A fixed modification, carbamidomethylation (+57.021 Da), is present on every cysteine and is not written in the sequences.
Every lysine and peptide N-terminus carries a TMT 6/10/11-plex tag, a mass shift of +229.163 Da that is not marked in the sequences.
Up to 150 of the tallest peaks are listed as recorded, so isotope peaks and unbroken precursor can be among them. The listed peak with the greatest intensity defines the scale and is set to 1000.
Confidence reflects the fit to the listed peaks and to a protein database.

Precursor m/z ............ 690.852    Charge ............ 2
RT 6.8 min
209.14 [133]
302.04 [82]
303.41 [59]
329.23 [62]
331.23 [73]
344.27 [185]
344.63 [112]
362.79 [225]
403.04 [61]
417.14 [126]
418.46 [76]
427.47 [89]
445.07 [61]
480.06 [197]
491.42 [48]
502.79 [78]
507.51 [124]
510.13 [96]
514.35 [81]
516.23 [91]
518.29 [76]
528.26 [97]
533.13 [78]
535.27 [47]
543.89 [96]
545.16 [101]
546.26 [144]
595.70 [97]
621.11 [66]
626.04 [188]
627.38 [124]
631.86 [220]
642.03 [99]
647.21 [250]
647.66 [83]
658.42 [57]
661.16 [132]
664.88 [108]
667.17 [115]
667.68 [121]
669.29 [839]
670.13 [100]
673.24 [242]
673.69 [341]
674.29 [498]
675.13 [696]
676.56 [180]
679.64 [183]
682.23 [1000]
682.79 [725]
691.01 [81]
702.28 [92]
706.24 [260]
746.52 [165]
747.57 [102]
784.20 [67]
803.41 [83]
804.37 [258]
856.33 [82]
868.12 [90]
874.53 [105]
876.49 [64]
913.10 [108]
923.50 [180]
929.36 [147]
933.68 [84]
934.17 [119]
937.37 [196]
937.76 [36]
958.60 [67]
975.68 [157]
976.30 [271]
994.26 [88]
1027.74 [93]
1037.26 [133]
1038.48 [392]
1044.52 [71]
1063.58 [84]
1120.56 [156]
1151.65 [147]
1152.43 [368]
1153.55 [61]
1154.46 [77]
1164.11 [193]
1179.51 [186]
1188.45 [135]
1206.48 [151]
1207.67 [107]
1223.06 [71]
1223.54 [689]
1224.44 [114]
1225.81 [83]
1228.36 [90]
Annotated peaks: 706.24 -> y8, 418.46 -> y9++, 1037.26 -> y11, 344.27 -> b1, 445.07 -> b2, 546.26 -> b3, 675.13 -> b4, 803.41 -> b6, 874.53 -> b7, 1206.48 -> b11, 302.04 -> y3-NH3, 528.26 -> b3-H2O, 658.42 -> b4-NH3, 856.33 -> b7-H2O, 1044.52 -> b9-H2O, 1188.45 -> b11-H2O, 417.14 -> a2, 518.29 -> a3, 647.21 -> a4, 682.23 -> parent-H2O++, 682.79 -> parent-NH3++, 1207.67 -> b11 isotope
Proposed peptide: NTTEAGATSGSR (very strong, 99%)
PTMs: only the fixed ones
Formula: C51[13C]4H94N17[15N]O23
Explained intensity: 30%
Source protein: Chromosome partition protein MukB (mukB, Q8XDG0)
Residues: 62-73
Precursor neutral mass: 1379.689 Da

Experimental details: This one is from Escherichia coli. Experimental condition: strain: DH5-alpha; material: cell lysate digest; medium: LB broth. Digestion: trypsin. The peptide ions were fragmented by CID; the mass spectrometer was Orbitrap Fusion. MS2 resolution: low (0.5 m/z tolerance).